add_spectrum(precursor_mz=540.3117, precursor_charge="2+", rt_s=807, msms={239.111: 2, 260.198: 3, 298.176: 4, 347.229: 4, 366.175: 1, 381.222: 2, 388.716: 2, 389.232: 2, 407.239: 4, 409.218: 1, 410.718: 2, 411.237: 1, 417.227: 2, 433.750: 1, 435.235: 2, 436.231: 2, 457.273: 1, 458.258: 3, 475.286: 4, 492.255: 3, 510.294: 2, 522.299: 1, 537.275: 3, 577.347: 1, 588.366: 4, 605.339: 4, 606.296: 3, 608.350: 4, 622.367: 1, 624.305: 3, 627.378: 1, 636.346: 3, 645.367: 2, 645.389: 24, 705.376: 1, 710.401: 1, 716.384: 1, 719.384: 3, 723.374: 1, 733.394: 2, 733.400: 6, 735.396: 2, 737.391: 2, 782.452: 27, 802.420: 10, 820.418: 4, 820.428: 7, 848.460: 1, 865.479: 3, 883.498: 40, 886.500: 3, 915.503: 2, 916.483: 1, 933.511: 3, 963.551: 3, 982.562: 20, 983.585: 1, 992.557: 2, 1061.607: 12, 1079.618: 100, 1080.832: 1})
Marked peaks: y2 260.20, y3 347.23, y4 475.29, y5 588.37, y6 645.39, y7 782.45, y8 883.50, y9 982.56, b3 298.18, b4 435.24, b5 492.26, b6 605.34, b7 733.40, b8 820.43, b8++ 410.72, b9 933.51, y4-H2O 457.27, y4-NH3 458.26, y6-H2O 627.38, y8-H2O 865.48, b4-H2O 417.23, b8-H2O 802.42, b9-H2O 915.50, b9-NH3 916.48, a4 407.24, a6 577.35, parent 1079.62, internal TH 239.11, internal THGL 409.22, internal HGLQ 436.23
Proposed peptide: PVTHGLQSLK
Confidence: 99%
Competing matches: none close
Chemical formula: C48H82N14O14
Error: -4.3 ppm
Share of listed intensity explained: 80%
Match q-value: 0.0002
From protein: Tryptophan synthase beta chain (trpB, B2UM74)
Taxon: Akkermansia muciniphila
Precursor neutral mass: 1078.609 Da
Peptide ends: one end was not made by the enzyme

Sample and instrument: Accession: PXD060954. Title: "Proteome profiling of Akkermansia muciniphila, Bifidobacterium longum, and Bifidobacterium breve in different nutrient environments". Biological source: Akkermansia muciniphila ATCC BAA-835. The peptides result from digestion with trypsin. Spectra were acquired on timsTOF Pro.